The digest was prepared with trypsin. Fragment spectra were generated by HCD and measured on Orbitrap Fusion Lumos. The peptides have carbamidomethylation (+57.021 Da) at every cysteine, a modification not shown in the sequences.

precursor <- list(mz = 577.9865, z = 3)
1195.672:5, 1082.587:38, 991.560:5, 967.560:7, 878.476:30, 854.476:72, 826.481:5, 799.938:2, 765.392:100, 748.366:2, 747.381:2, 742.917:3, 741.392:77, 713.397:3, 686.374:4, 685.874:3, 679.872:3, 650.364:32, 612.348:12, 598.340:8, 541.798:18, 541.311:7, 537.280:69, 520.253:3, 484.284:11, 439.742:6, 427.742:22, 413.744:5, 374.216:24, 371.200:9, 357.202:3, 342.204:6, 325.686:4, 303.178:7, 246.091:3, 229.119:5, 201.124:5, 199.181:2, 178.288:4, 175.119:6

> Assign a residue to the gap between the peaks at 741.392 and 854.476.
The peaks are 113.084 apart, matching leucine or isoleucine (L/I) with residue mass 113.084.

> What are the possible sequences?
1. VRDVAAELLDIYAQR	almost certain, 99%

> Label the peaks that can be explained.
175.119 = y1, 201.124 = int LD-CO, 229.119 = int LD, 303.178 = y2, 325.686 = y5²⁺, 342.204 = int LLD, 374.216 = y3, 427.742 = b8²⁺, 439.742 = y7²⁺, 484.284 = b9²⁺, 520.253 = y4-NH3, 537.280 = y4, 541.311 = b5, 541.798 = b10²⁺, 598.340 = b11²⁺, 612.348 = b6, 650.364 = y5, 679.872 = b12²⁺, 713.397 = a7, 741.392 = b7, 747.381 = y6-H2O, 748.366 = y6-NH3, 765.392 = y6, 826.481 = a8, 854.476 = b8, 878.476 = y7, 967.560 = b9, 991.560 = y8, 1082.587 = b10, 1195.672 = b11

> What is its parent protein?
Transcription-repair-coupling factor (mfd, P30958), residues 561 to 575.